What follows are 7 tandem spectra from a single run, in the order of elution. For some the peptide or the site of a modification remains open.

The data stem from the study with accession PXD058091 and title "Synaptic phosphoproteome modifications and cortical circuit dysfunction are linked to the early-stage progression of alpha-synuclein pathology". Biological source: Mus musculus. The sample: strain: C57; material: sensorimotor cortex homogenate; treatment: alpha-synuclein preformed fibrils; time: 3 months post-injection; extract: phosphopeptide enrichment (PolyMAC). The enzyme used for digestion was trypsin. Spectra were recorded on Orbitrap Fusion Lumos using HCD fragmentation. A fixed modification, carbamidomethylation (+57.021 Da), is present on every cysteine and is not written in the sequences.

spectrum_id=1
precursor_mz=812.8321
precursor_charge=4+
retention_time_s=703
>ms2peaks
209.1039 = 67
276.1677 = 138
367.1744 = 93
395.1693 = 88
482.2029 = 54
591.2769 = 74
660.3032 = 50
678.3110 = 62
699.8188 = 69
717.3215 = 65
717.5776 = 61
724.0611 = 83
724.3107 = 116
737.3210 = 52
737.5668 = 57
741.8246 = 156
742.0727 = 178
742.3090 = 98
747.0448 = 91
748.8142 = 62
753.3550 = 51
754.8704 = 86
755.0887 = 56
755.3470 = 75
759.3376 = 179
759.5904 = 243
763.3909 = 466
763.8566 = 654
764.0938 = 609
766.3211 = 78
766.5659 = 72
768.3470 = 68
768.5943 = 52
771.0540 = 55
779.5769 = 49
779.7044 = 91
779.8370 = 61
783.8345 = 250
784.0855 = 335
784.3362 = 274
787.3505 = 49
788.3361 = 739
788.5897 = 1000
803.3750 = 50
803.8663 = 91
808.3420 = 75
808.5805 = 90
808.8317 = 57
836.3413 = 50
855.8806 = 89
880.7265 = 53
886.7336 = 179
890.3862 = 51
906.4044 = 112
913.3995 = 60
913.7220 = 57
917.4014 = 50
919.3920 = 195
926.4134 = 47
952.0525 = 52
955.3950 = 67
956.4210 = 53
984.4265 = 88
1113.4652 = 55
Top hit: ADAHSMELEEKTHSREQSS[+79.9663]QES[+79.9663]GEETR
Assignment confidence: very low, 20%
Other candidates: ADAHSMELEEKTHSREQS[+79.9663]S[+79.9663]QESGEETR, very low, 20%; ADAHSMELEEKTHSREQS[+79.9663]SQES[+79.9663]GEETR, very low, 15%; ADAHSMELEEKTHS[+79.9663]REQS[+79.9663]SQESGEETR, very low, 10%
Same sequence; the site is what is uncertain.
Fragment ions for the leading candidate:
prec-98^4 isotope: 788.59
prec-98^4: 788.34
b14^2 isotope: 784.34
b14^2: 783.83
y2: 276.17
a4: 367.17
prec-17^4: 808.58
b4: 395.17
b9: 984.43
prec-18^4: 808.34
y5: 591.28
y16-98^2: 955.40
prec-17^4 isotope: 808.83
b10: 1113.47
b5: 482.20
a9: 956.42
y23^3: 952.05
y8-98: 917.40
y6-98: 660.30
y20^3: 836.34
b16^2: 926.41

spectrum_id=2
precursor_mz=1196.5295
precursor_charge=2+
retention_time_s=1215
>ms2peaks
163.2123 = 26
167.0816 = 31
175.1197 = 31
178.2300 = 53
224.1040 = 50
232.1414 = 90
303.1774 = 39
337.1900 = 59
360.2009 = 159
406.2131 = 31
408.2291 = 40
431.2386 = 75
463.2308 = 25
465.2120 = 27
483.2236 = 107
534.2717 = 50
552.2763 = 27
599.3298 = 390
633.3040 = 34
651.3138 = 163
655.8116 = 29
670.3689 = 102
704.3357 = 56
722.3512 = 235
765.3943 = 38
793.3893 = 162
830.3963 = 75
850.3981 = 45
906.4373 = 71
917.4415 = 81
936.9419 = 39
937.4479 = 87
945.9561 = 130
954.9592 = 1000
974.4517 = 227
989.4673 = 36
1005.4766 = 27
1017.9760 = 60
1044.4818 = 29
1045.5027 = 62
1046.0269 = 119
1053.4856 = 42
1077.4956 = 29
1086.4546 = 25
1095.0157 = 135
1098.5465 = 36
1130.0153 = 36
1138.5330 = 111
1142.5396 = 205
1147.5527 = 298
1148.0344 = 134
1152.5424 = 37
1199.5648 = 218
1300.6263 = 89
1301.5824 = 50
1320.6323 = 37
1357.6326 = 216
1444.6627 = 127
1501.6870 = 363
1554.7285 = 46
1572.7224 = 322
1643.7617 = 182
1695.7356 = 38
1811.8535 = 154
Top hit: STAGS[+79.9663]PPAAAGSGTGPAGSCAPAAGAGR
Assignment confidence: high, 98%
Fragment ions:
y23^2: 954.96
y7: 599.33
y18: 1501.69
y19: 1572.72
b9-98: 722.35
y11: 974.45
y14: 1199.56
y16: 1357.63
y13: 1142.54
y20: 1643.76
b8-98: 651.31
b10-98: 793.39
y4: 360.20
y22: 1811.85
y23-18^2: 945.96
y17: 1444.66
b6-98: 483.22
y8: 670.37
y2: 232.14
y15: 1300.63
b12-98: 937.45
y9: 830.40
y5: 431.24
y22^2: 906.44
y25-98^2: 1017.98
internal-PPAA: 337.19
y19-18: 1554.73
y26-98^2: 1053.49
internal-PPAAA: 408.23
y3: 303.18
b21-98: 1695.74
b17-98: 1320.63
b15-98: 1152.54
y24-98^2: 989.47
y1: 175.12

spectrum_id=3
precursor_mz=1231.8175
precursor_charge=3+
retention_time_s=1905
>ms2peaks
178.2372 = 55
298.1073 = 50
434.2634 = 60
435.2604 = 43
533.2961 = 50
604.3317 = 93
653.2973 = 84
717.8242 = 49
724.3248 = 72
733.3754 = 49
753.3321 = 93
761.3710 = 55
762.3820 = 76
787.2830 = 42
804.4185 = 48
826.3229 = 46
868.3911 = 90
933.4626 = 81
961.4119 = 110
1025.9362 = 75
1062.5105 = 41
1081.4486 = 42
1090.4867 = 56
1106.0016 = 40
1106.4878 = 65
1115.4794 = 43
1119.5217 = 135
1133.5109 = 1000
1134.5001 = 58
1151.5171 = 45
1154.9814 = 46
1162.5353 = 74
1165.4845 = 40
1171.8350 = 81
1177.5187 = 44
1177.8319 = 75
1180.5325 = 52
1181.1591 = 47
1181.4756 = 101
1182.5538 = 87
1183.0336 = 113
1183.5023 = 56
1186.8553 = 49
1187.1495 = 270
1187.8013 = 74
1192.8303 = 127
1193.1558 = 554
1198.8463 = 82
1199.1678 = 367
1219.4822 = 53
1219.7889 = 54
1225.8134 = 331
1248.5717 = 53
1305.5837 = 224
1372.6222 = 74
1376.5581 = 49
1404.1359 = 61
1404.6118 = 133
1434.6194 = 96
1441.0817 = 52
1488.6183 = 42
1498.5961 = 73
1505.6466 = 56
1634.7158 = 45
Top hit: EGSS[+79.9663]EKDEGEQEEEEGETEAEGEGEEAEAKEEK
Assignment confidence: low, 55%
Other candidates: EGS[+79.9663]SEKDEGEQEEEEGETEAEGEGEEAEAKEEK, low, 45%
Same sequence; the site is what is uncertain.
Fragment ions for the leading candidate:
prec-98^3: 1199.17
prec-18^3: 1225.81
y12: 1305.58
y10: 1119.52
y18^2: 961.41
y13: 1434.62
y5: 604.33
y14^2: 753.33
y16^2: 868.39
y12^2: 653.30
y8: 933.46
y19^2: 1025.94
y27^2: 1498.60
y14: 1505.65
y22^2: 1219.48
y11: 1248.57
y26^2: 1441.08
y4: 533.30
y25^2: 1376.56
y6: 733.38
y13^2: 717.82
y7: 804.42
y21^2: 1154.98
y15: 1634.72
y14-17: 1488.62
y20-18^2: 1081.45
y9: 1062.51

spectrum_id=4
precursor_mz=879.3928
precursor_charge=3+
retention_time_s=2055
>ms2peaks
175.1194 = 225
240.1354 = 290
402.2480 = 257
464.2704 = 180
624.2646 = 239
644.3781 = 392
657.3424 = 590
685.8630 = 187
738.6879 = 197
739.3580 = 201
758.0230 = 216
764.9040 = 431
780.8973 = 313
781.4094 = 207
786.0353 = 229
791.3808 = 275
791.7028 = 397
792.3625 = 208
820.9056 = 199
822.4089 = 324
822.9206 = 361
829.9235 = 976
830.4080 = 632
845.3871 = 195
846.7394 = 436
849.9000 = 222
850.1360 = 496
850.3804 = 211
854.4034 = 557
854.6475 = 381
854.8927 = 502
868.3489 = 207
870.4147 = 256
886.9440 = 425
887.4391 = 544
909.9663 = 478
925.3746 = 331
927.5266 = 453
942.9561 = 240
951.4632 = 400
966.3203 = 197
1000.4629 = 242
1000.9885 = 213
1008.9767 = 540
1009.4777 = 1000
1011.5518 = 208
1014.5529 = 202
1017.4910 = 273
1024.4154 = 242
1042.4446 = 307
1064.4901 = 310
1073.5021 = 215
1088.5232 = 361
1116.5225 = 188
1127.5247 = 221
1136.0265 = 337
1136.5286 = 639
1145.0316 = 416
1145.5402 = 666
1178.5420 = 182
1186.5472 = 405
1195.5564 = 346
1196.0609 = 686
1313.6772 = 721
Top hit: S[+79.9663]SSLDM[+15.9949]TPYSTPQMSPATTPANKK
Assignment confidence: very low, 30%
Other candidates: SSSLDM[+15.9949]T[+79.9663]PYSTPQMSPATTPANKK, very low, 15%; SS[+79.9663]SLDM[+15.9949]TPYSTPQMSPATTPANKK, very low, 5%; SSS[+79.9663]LDM[+15.9949]TPYSTPQMSPATTPANKK, very low, 5%
Same sequence; the site is what is uncertain.
Fragment ions for the leading candidate:
y17^2: 909.97
y9: 927.53
prec-98^3: 846.74
y18-18^2: 951.46
y10: 1014.55
y13^2: 685.86
y9^2: 464.27

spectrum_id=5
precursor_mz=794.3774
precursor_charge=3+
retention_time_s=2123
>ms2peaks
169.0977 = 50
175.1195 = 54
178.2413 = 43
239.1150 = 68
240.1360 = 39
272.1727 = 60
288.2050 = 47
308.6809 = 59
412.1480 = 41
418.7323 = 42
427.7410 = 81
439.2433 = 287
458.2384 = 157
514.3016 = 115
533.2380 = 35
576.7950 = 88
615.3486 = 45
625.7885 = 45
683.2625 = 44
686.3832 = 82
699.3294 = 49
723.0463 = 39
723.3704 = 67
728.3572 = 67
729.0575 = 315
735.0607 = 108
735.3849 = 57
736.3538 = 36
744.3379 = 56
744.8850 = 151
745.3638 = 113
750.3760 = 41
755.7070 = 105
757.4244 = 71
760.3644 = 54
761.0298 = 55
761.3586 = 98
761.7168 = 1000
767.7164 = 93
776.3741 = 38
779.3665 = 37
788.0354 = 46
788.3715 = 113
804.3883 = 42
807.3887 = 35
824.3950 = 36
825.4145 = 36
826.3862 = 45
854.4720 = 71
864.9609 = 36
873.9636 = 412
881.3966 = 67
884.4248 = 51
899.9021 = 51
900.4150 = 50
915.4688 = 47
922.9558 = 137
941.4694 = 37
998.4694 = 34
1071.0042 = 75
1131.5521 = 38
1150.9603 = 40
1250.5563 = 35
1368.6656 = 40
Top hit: RAQT[+79.9663]PPISSLPAS[+79.9663]PSDEVGRR
Assignment confidence: fairly high, 90%
Fragment ions:
prec-98^3: 761.72
y17-98^2: 873.96
b4-98: 439.24
y8^2: 458.24
y17^2: 922.96
prec-18^3: 788.37
y11-98^2: 576.80
y5^2: 308.68
y1: 175.12
internal-PA: 169.10
y8: 915.47
y11^2: 625.79
b13-98: 1368.67
b10: 1131.55
y11: 1250.56

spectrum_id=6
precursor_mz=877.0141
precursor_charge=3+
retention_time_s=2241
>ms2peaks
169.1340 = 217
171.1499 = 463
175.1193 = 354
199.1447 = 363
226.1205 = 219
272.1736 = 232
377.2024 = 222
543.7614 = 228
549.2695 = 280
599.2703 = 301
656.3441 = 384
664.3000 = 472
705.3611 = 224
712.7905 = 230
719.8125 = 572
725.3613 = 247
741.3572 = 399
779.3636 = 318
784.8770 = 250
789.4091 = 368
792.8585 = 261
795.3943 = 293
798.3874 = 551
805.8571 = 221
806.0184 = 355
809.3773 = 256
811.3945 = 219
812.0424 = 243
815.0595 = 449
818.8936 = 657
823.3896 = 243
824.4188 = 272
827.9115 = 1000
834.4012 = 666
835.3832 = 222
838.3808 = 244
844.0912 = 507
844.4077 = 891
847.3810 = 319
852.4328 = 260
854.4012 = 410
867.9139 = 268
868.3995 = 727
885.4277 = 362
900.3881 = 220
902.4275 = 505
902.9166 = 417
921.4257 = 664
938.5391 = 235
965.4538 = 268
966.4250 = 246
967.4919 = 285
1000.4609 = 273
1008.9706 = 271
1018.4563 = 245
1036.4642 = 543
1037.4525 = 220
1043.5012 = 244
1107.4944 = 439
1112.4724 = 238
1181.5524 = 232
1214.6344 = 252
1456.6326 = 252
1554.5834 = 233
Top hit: T[+79.9663]CEGRLSVDS[+79.9663]QEADSGLDSGTER
Assignment confidence: medium, 75%
Other candidates: TCEGRLS[+79.9663]VDS[+79.9663]QEADSGLDSGTER, very low, 10%
Same sequence; the site is what is uncertain.
Fragment ions for the leading candidate:
y8: 834.40
y9: 921.43
y10: 1036.46
y6: 664.30
y11: 1107.49
b8-98: 885.43
y1: 175.12
y5: 549.27
b9-98: 1000.46
y10-18: 1018.46
b12-98^2: 712.79

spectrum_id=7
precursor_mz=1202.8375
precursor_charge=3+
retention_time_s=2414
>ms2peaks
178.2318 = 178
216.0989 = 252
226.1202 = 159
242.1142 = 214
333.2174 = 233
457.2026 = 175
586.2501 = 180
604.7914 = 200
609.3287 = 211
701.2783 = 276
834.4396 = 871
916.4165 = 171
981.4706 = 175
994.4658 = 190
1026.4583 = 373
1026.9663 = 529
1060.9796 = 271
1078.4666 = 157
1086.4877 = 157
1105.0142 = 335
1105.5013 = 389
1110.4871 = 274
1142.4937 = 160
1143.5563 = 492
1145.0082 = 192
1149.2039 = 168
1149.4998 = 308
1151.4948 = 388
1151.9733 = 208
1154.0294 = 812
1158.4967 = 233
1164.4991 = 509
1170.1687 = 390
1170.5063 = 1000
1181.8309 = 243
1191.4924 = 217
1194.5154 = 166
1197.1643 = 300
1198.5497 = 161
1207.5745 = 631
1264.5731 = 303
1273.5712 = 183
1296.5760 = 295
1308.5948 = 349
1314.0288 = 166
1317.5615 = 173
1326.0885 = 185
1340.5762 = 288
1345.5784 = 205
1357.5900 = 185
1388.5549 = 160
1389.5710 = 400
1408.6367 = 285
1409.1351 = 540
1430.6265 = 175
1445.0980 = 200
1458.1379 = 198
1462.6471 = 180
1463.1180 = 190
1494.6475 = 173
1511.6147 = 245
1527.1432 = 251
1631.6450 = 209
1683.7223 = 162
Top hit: GPSSQEDESGGLEDS[+79.9663]PDRGACSTPEM[+15.9949]PQFESVK
Assignment confidence: medium, 80%
Other candidates: GPSSQEDESGGLEDSPDRGACST[+79.9663]PEM[+15.9949]PQFESVK, very low, 5%
Same sequence; the site is what is uncertain.
Fragment ions for the leading candidate:
prec-98^3 isotope: 1170.51
y7: 834.44
y10: 1207.57
y18^2 isotope: 1026.97
prec-98^3: 1170.17
y18^2: 1026.46
y11: 1308.59
prec-17^3: 1197.16
y24-98^2: 1296.58
b7: 701.28
y19-98^2: 1060.98
y20-18^2: 1158.50
y3: 333.22
b3: 242.11
y5: 609.33
y24^2: 1345.58
y26-17^2: 1445.10
y18-64^2: 994.47
b6: 586.25
b5: 457.20
y8: 981.47
y15: 1683.72
b14: 1388.55